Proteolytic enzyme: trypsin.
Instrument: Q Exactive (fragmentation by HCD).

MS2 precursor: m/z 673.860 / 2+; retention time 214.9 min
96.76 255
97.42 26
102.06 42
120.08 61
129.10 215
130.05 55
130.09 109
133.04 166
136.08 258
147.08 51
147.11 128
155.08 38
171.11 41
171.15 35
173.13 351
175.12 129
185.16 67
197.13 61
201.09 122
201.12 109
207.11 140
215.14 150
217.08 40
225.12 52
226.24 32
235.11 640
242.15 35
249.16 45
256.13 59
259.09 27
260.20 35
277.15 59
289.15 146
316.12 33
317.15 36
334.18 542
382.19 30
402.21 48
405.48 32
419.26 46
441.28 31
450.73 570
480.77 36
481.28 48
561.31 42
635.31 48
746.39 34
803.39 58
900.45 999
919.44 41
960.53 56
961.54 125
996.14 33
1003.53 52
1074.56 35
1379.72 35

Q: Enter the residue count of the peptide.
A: The peptide is 12 residues long.

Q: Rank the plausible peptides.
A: YAVIPPAPEFSR
Estimated confidence: 99%

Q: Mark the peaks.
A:
175.12 → y1 +R
635.31 → y5
402.21 → y7^2 +PA
900.45 → y8 +P
450.73 → y8^2
235.11 → b2 +YA
334.18 → b3 +V
207.11 → a2
171.11 → internal AV
102.06 → immonium E
120.08 → immonium F
136.08 → immonium Y

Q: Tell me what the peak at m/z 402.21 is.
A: The peak at m/z 402.21 is assigned to y7^2, which represents the last 7 residues (PAPEFSR), charge 2+.

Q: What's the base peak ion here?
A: m/z 900.45 is labelled y8, which refers to the last 8 residues (PPAPEFSR), charge 1+.